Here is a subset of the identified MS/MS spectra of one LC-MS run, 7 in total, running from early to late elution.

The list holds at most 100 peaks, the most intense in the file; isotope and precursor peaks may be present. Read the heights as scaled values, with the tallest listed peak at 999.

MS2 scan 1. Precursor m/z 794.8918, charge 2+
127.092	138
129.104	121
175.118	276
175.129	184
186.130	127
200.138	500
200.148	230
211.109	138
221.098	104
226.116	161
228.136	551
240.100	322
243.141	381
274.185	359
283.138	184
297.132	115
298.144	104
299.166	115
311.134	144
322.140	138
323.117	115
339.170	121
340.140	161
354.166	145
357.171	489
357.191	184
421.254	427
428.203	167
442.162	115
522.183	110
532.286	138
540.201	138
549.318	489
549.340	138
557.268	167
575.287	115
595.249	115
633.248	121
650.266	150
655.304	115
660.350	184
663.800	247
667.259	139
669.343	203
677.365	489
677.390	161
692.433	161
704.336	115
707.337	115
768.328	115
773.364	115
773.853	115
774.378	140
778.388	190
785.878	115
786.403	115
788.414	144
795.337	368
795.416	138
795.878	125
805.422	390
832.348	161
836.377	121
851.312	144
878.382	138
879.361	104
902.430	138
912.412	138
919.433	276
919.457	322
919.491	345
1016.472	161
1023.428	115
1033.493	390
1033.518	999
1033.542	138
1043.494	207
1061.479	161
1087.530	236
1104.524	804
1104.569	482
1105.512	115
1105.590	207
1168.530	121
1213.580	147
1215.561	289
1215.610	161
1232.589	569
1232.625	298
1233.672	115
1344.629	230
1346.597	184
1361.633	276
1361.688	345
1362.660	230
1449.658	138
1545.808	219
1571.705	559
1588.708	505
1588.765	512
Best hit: NLEQANNQQQFVR
Probability correct: 99%
Competing matches: nothing close
Elemental formula: C66H105N23O23
Annotation: y1 175.118, a2 200.138, b2-NH3 211.109, b2 228.136, y2 274.185, b3-H2O 339.170, b3 357.171, y3 421.254, y4-NH3 532.286, y4 549.318, y5-NH3 660.350, y5 677.365, precursor-H2O 2+ 785.878, y6-NH3 788.414, y6 805.422, y7-NH3 902.430, b8 912.412, y7 919.491, y8-NH3 1016.472, b9-NH3 1023.428, y8 1033.518, y9-NH3 1087.530, y9 1104.569, b10 1168.530, y10-NH3 1215.610, y10 1232.625, y11-NH3 1344.629, y11 1361.633

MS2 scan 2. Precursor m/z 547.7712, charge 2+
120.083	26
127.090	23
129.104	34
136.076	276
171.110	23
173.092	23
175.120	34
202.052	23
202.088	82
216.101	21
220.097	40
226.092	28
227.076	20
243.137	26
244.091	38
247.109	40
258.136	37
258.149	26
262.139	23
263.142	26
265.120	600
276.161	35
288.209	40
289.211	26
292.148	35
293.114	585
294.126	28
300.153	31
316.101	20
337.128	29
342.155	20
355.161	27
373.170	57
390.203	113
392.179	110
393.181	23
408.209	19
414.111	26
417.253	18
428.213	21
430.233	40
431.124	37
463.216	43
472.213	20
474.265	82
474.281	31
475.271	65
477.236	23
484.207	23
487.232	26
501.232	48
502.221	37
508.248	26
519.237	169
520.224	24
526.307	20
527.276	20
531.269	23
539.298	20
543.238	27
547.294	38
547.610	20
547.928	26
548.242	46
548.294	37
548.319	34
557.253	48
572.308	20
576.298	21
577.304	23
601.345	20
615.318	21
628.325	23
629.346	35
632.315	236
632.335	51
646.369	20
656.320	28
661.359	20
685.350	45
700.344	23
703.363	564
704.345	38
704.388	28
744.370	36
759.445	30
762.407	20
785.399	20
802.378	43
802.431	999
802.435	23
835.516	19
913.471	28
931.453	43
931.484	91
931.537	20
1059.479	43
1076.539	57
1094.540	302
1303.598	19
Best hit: YEVAIENEK
Probability correct: 99%
Competing matches: nothing close
Elemental formula: C48H75N11O18
Annotation: Imm-Y 136.076, internal EN 244.091, y2-H2O 258.149, a2 265.120, b2 293.114, internal EVA 300.153, y3-NH3 373.170, y3 390.203, b3 392.179, b3 13C 393.181, internal AIEN 428.213, b4 463.216, y4-H2O 501.232, y4-NH3 502.221, y4 519.237, b5 576.298, y5 632.315, y6-H2O 685.350, y6 703.363, y7-NH3 785.399, y7 802.431, y8-H2O 913.471, y8 931.484, precursor 1094.540

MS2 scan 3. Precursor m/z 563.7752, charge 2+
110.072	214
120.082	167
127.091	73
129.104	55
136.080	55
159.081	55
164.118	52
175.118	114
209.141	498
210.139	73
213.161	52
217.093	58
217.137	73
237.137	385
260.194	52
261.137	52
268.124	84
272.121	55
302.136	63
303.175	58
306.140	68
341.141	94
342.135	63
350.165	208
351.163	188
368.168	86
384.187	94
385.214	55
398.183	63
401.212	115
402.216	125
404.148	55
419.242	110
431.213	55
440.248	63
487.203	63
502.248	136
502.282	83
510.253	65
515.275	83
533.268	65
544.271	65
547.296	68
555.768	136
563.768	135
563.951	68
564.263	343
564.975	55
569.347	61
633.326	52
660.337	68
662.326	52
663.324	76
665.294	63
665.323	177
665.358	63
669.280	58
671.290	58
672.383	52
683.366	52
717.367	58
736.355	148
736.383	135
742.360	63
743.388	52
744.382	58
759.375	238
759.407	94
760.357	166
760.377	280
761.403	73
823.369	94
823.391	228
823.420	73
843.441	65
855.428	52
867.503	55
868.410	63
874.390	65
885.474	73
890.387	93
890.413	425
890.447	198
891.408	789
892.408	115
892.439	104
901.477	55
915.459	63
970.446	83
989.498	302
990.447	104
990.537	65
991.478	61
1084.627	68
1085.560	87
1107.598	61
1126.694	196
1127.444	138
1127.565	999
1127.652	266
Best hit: HVMPENPFR
Probability correct: 99%
Competing matches: nothing close
Elemental formula: C50H75N15O13S
Annotation: Imm-H 110.072, Imm-F 120.082, y1 175.118, a2 209.141, b2 237.137, b3-H2O 350.165, b3 368.168, y3-NH3 402.216, y3 419.242, y4-H2O 515.275, y5 662.326, y6-NH3 742.360, y6 759.375, y7 890.413, y8 989.498

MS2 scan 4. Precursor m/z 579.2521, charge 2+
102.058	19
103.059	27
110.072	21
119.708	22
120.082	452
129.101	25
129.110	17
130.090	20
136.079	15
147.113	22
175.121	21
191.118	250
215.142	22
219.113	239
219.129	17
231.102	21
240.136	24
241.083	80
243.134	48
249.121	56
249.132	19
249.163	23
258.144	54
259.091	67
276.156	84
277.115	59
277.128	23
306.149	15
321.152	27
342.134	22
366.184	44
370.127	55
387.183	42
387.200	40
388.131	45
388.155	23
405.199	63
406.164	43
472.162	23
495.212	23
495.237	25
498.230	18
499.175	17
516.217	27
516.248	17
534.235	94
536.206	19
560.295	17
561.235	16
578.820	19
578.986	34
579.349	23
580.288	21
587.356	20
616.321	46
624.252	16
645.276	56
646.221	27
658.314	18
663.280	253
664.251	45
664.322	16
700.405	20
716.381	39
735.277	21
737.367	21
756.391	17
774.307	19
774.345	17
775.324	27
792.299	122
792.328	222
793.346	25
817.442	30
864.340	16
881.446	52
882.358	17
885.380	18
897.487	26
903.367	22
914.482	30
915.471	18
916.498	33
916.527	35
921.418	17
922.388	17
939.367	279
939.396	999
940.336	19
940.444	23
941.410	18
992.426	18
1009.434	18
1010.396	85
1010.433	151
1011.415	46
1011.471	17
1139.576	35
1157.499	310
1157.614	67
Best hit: FAFEEEEEK
Probability correct: 99%
Competing matches: nothing close
Elemental formula: C52H72N10O20
Annotation: Imm-F 120.082, y1-H2O 129.101, y1 147.113, a2 191.118, b2 219.113, internal EE-H2O 241.083, y2-H2O 258.144, internal EE 259.091, y2 276.156, b3 366.184, y3-H2O 387.183, y6-NH3 2+ 388.155, y3 405.199, internal FEE 406.164, y4 534.235, y5-H2O 645.276, y5 663.280, y6-H2O 774.307, y6 792.328, b7-H2O 864.340, b7 882.358, y7 939.396, y8-H2O 992.426, y8 1010.433, precursor 1157.499

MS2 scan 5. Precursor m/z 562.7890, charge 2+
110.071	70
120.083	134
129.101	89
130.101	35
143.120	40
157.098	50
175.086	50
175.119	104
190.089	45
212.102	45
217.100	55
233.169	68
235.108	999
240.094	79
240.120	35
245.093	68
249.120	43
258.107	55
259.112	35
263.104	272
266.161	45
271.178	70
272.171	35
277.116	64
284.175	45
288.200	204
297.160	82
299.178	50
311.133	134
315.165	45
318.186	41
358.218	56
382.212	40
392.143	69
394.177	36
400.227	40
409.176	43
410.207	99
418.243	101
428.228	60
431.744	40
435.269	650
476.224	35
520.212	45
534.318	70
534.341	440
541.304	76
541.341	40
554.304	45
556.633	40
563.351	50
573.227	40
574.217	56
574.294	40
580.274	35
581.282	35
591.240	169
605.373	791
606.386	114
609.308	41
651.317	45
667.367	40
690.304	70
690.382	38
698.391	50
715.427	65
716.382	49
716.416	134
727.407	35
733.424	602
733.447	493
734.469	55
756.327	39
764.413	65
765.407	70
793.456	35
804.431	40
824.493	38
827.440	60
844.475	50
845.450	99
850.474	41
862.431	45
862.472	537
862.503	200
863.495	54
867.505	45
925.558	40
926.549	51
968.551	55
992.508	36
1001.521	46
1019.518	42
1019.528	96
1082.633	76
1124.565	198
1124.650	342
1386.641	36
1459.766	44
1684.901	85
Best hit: DFEQAVFLR
Probability correct: 99%
Competing matches: nothing close
Elemental formula: C52H77N13O15
Annotation: Imm-F 120.083, y1 175.119, a2 235.108, b2-H2O 245.093, internal FE-CO 249.120, internal EQ 258.107, b2 263.104, y2-NH3 271.178, internal FE 277.116, y2 288.200, b3 392.143, y3-NH3 418.243, y7 2+ 431.744, y3 435.269, b4 520.212, y4 534.341, b5-H2O 573.227, b5-NH3 574.217, b5 591.240, y5 605.373, b6 690.304, y6-NH3 716.416, y6 733.424, y7-H2O 844.475, y7-NH3 845.450, y7 862.472, y8-NH3 992.508, precursor 1124.565

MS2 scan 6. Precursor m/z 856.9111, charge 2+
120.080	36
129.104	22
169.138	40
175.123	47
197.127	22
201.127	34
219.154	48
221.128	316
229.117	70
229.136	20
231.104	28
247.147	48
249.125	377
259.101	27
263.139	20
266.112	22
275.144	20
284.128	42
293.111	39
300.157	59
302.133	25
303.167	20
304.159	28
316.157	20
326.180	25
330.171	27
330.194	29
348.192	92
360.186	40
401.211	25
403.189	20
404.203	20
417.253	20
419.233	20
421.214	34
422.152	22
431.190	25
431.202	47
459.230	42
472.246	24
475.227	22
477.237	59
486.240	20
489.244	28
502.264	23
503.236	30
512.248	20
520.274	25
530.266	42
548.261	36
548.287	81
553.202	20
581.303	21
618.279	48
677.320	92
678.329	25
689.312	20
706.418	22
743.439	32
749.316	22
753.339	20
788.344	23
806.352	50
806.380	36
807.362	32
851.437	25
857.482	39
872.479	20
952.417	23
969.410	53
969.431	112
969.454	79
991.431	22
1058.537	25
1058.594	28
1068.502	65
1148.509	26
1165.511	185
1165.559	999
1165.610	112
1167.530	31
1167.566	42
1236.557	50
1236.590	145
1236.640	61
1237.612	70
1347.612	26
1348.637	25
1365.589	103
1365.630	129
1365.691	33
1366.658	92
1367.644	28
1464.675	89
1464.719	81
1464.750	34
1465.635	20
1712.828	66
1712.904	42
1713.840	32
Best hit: TFVEAPVYEEMLER
Probability correct: 99%
Competing matches: nothing close
Elemental formula: C77H117N17O25S
Annotation: Imm-F 120.080, internal PV 197.127, a2 221.128, internal VE 229.117, b2 249.125, internal VY 263.139, internal YE 293.111, internal VEA 300.157, y2 304.159, b3 348.192, y3 417.253, internal YEE 422.152, b4-H2O 459.230, b4 477.237, a5 520.274, b5-H2O 530.266, b5 548.261, y4 548.287, internal PVYEE 618.279, y5 677.320, y5 13C 678.329, internal PVYEEM 749.316, y6 806.380, y7-NH3 952.417, y7 969.431, y8 1068.502, y9-NH3 1148.509, b10 1165.559, y10 1236.590, y11-H2O 1347.612, y11 1365.630, y12 1464.719, precursor 1712.828, precursor 13C 1713.840

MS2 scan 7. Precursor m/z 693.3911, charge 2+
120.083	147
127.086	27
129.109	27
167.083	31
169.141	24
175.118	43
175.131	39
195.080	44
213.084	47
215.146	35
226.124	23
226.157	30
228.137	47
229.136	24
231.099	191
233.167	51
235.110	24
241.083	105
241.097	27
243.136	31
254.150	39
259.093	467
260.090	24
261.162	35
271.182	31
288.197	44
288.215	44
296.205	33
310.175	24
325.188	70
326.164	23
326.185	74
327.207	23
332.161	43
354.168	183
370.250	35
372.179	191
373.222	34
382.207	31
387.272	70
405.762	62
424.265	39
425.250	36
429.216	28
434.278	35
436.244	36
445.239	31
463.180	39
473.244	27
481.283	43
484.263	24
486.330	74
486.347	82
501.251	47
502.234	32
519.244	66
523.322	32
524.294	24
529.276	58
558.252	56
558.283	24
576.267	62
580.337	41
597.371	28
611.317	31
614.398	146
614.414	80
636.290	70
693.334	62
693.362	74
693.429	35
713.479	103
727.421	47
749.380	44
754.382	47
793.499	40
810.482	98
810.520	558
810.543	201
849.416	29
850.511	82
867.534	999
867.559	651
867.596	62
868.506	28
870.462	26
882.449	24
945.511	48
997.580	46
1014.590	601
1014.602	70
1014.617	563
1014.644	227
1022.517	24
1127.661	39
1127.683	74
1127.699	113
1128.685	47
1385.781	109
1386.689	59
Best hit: EEIFGPVQVVLR
Probability correct: 99%
Competing matches: nothing close
Elemental formula: C64H104N16O18
Annotation: Imm-F 120.083, y1 175.118, a2 231.099, internal IF-CO 233.167, b2-H2O 241.083, internal EI 243.136, internal GPV 254.150, b2 259.093, internal IF 261.162, y2-NH3 271.182, y2 288.197, internal PVQ 325.188, b3-H2O 354.168, y3-NH3 370.250, b3 372.179, internal GPVQ 382.207, y3 387.272, y7 2+ 405.762, y8 2+ 434.278, y4 486.347, b4 519.244, internal PVQVV 523.322, b5-H2O 558.252, b5 576.267, y5-NH3 597.371, y5 614.398, y6 713.479, b7-H2O 754.382, y7-NH3 793.499, y7 810.520, y8-NH3 850.511, y8 867.534, b8-H2O 882.449, y9-NH3 997.580, y9 1014.617, y10 1127.699, precursor 1385.781

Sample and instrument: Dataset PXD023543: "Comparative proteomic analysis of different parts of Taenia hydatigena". The sample comes from Taenia hydatigena. The study compares the proteomes of two parts of the larval cyst (Cysticercus tenuicollis) of the canine tapeworm Taenia hydatigena: the scolex (CS) and the cyst without the scolex (CWS). The cysts were collected from the mesentery of slaughtered sheep and profiled by label-free LC-MS/MS, with selected proteins validated by Western blotting. Digest: trypsin. The mass spectrometer used for acquisition was TripleTOF 5600.